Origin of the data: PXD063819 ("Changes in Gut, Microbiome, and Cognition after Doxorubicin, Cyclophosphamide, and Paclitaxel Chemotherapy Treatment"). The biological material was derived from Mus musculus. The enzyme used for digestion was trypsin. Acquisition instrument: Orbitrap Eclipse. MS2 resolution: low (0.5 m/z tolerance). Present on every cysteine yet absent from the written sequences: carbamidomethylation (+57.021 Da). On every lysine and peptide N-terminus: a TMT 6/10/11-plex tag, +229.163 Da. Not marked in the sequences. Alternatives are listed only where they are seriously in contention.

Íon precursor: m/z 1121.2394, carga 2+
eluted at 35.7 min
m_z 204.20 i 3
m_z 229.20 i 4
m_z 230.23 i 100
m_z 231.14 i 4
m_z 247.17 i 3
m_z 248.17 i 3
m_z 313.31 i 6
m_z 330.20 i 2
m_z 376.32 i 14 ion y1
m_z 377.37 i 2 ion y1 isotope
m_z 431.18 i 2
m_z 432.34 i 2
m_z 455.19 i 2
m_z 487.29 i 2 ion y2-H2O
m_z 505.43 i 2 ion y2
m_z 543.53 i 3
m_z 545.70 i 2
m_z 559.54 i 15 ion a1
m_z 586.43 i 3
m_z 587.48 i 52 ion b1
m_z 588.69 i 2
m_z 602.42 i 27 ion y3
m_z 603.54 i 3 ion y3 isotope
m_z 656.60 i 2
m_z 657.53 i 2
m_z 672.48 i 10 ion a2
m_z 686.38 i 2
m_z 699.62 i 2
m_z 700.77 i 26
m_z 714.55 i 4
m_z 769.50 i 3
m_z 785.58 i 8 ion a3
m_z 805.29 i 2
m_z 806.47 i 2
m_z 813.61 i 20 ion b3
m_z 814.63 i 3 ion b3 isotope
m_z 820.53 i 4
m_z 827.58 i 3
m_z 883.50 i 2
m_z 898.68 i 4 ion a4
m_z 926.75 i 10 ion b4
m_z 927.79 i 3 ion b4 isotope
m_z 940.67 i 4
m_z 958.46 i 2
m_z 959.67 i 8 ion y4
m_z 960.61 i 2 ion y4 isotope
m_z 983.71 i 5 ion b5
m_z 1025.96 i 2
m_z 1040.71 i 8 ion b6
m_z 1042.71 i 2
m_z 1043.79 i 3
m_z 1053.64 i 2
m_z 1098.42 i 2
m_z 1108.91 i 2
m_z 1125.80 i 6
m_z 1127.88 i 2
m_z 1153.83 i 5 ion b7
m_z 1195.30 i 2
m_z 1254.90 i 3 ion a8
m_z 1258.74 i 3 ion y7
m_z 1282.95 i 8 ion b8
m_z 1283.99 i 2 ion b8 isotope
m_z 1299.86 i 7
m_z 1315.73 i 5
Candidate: KLILGGLEKPEK
Assignment confidence: 99%
Elemental formula: C93[13C]16H189N19[15N]4O25
Theoretical neutral mass: 2240.4643 Da
Error: -0.0 ppm
Intensity explained: 48%
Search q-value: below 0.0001
Neutral mass: 2240.464 Da
Residues the ladder does not order: none